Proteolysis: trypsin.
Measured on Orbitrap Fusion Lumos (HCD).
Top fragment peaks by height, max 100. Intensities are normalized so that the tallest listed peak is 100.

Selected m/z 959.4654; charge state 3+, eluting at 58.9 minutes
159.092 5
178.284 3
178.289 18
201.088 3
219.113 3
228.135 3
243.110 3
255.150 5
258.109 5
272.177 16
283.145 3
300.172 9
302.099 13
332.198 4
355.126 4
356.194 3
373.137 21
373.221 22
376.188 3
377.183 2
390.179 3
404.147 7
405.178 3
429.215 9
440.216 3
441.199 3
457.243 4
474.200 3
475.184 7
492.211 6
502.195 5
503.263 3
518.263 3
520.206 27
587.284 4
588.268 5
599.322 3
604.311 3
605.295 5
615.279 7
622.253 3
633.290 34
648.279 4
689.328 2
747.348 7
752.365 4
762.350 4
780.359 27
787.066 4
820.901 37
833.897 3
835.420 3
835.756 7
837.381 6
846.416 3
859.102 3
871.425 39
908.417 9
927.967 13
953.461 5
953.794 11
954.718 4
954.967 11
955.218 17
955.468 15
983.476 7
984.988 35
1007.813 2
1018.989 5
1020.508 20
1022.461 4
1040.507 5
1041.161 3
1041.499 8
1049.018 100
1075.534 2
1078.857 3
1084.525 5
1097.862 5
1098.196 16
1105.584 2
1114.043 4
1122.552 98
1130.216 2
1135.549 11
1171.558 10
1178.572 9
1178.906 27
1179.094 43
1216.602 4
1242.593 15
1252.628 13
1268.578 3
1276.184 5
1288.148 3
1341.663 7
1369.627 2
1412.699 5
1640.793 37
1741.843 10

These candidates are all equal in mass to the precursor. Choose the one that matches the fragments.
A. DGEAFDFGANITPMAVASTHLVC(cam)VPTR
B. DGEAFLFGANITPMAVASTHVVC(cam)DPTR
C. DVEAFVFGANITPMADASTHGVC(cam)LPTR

It is B, DGEAFLFGANITPMAVASTHVVC(cam)DPTR.

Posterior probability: 99%
What each peak is: 201.088 (int(EA)); 219.113 (int(AF)); 228.135 (int(NI)); 243.110 (int(GAN)); 258.109 (int(GEA)); 302.099 (b3); 332.198 (int(AFL)); 355.126 (b4-H2O); 356.194 (y3-NH3); 373.137 (b4); 373.221 (y3); 390.179 (int(FGAN)); 405.178 (int(GEAF)); 474.200 (int(VVC(cam)D)); 492.211 (a5); 502.195 (b5-H2O); 520.206 (b5); 605.295 (a6); 615.279 (b6-H2O); 633.290 (b6); 648.279 (y5); 747.348 (y6); 752.365 (a7); 762.350 (b7-H2O); 780.359 (b7); 820.901 (y15²⁺); 837.381 (b8); 846.416 (y7); 859.102 (y24³⁺); 871.425 (y16²⁺); 908.417 (b9); 927.967 (y17²⁺); 953.461 (precursor-H2O³⁺); 953.794 (precursor-NH3³⁺); 983.476 (y8); 984.988 (y18²⁺); 1020.508 (y19²⁺); 1022.461 (b10); 1040.507 (y20-NH3²⁺); 1049.018 (y20²⁺); 1084.525 (y9); 1114.043 (y21-NH3²⁺); 1122.552 (y21²⁺); 1135.549 (b11); 1171.558 (y10); 1179.094 (y22²⁺); 1242.593 (y11); 1252.628 (y23²⁺); 1288.148 (y24²⁺); 1341.663 (y12); 1412.699 (y13); 1640.793 (y15); 1741.843 (y16)